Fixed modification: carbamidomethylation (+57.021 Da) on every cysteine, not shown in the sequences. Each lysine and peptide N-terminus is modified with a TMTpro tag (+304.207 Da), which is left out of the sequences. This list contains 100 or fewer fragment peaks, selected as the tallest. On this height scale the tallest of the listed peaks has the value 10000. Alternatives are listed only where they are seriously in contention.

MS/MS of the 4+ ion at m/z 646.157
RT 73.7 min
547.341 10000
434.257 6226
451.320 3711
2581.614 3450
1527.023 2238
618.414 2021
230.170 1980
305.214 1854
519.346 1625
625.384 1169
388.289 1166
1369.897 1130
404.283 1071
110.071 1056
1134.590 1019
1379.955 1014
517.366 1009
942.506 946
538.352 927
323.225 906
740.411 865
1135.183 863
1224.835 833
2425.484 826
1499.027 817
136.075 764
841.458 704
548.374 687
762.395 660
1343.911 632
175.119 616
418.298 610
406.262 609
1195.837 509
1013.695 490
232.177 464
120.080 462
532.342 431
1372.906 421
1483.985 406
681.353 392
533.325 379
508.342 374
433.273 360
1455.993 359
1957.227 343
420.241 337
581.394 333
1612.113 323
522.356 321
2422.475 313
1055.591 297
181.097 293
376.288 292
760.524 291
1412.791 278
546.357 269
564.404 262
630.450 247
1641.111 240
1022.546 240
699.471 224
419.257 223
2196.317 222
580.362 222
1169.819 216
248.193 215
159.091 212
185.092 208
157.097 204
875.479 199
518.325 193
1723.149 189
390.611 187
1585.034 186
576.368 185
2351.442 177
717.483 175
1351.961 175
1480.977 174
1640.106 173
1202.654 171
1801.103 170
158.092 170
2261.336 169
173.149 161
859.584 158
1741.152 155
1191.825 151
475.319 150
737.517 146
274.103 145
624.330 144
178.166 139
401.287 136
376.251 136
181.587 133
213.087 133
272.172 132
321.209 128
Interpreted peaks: y1 +K at 451.320 | y2 +S at 538.352 | y3 +S at 625.384 | y4 +D at 740.411 | y5 +T at 841.458 | y6 +T at 942.506 | y7 +I at 1055.591 | y8 +F at 1202.654 | y10 +PL at 1412.791 | b1 +K at 737.517 | b2 +K at 1169.819 | b2(3+) at 390.611 | b4 +PL at 1379.955 | b5 +F at 1527.023 | b6 +I at 1640.106 | b7 +T at 1741.152 | b9 +TD at 1957.227 | b7-H2O at 1723.149 | a4 at 1351.961 | a5 at 1499.027 | a6 at 1612.113 | precursor at 2581.614 | immonium F at 120.080 | tag ion at 305.214 | b6 isotope at 1641.111
Shortlist: {"KKPLFITTDSSK": 0.99}
Calculated mass: 2580.5997 Da; Share of listed intensity explained: 30%; Bond coverage: 10 of 11; From protein: Lysine-specific demethylase 3B (Kdm3b, Q6ZPY7); Location: 690-701; Organism: Mus musculus; Order taken from the database: P3-L4

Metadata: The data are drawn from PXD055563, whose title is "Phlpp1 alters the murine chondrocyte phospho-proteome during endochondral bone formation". Taxonomy: Mus musculus. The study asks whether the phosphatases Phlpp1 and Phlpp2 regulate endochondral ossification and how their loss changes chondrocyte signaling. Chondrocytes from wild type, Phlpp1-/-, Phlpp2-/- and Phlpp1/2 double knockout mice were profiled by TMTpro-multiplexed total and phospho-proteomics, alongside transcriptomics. Sample details: material: chondrocytes; extract: total protein (unenriched); fraction: 03. Digestion was done with trypsin. Mass spectrometer: Orbitrap Fusion Lumos.